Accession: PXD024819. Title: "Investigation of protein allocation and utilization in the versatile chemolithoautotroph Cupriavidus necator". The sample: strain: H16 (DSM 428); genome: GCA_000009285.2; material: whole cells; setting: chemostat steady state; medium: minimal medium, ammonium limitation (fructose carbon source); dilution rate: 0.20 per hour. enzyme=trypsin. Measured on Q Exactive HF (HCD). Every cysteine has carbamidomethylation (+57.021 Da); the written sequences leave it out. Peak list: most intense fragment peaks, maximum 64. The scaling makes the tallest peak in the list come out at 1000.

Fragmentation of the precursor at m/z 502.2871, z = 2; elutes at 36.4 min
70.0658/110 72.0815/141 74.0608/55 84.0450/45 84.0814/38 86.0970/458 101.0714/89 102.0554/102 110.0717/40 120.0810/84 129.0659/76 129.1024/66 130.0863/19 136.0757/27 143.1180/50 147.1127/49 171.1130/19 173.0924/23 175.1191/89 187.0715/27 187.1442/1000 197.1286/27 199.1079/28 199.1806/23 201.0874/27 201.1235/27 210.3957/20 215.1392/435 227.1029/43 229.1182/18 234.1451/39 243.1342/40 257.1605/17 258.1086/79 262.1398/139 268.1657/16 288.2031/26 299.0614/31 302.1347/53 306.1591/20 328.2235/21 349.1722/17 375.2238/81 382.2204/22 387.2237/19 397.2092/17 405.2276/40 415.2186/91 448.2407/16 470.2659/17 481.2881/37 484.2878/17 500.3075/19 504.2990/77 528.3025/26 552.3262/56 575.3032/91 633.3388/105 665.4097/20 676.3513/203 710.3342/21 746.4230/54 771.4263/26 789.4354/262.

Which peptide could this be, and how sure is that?
#1 TLLTAEIN[+0.9840]K, very high

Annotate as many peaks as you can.
74.0608,a1
84.0450,E-H2O immonium
84.0814,K-NH3 immonium
86.0970,L/I immonium
102.0554,E immonium
129.1024,y1-H2O
130.0863,y1-NH3
147.1127,y1
173.0924,TA internal
187.1442,a2
197.1286,b2-H2O
201.0874,AE internal
201.1235,IN[+0.9840]-CO internal
215.1392,b2
229.1182,IN[+0.9840] internal
243.1342,EI internal
262.1398,y2
302.1347,TAE internal
328.2235,b3
375.2238,y3
415.2186,LTAE internal
500.3075,b5
575.3032,y5
676.3513,y6
771.4263,y7-H2O
789.4354,y7

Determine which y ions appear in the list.
y1, y2, y3, y5, y6 and y7.

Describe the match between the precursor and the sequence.
The deviation from the calculated m/z of 502.2871 is -0.1 ppm.

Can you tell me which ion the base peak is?
The ion a2 accounts for m/z 187.1442: the first 2 residues (TL), charge 1+, minus CO.

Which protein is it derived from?
Probable extra-cytoplasmic solute receptor (H16_A0198, Q0KF71), residues 307 to 315.